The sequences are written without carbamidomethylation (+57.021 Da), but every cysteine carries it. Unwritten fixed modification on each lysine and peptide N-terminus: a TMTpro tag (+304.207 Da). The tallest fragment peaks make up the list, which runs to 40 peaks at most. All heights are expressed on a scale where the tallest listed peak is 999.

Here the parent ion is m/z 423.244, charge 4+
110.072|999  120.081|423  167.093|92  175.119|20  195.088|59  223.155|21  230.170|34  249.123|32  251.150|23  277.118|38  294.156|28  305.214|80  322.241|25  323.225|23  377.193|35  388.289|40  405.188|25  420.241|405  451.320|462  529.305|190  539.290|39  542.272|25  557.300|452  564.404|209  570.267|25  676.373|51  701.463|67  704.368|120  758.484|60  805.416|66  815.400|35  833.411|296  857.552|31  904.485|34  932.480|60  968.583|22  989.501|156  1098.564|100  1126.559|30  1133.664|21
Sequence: DHFEVGHLK
Conf.: very high, 99%
Next best: none in contention
Mods: only the fixed ones | Chemical formula: C65[13C]14H122N16[15N]4O20 | Calculated monoisotopic mass: 1688.9495 Da | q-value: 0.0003 | Organism: Python bivittatus | Neutral mass: 1688.947 Da | Residues whose order the peaks leave open: none
Peak identities:
mz,ion
451.320,y1
564.404,y2
701.463,y3
758.484,y4
857.552,y5
1133.664,y7
420.241,b1
557.300,b2
704.368,b3
833.411,b4
932.480,b5
989.501,b6
1126.559,b7
968.583,y6-H2O
539.290,b2-H2O
815.400,b4-H2O
529.305,a2
676.373,a3
805.416,a4
904.485,a5
1098.564,a7
167.093,int GH-CO
195.088,int GH
223.155,int HL-CO
249.123,int FE-CO
251.150,int HL
277.118,int FE
294.156,int VGH
110.072,imm. H
120.081,imm. F
305.214,intact tag

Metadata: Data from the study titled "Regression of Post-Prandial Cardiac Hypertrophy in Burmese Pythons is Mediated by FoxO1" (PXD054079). Species of origin: Python bivittatus. The sample: material: heart ventricle tissue; mixed: pooled feeding timepoints (TMT multiplex). Digestion: trypsin. Source instrument: Q Exactive HF-X. Fragments with a clear isotope pattern were recalculated as singly charged ions.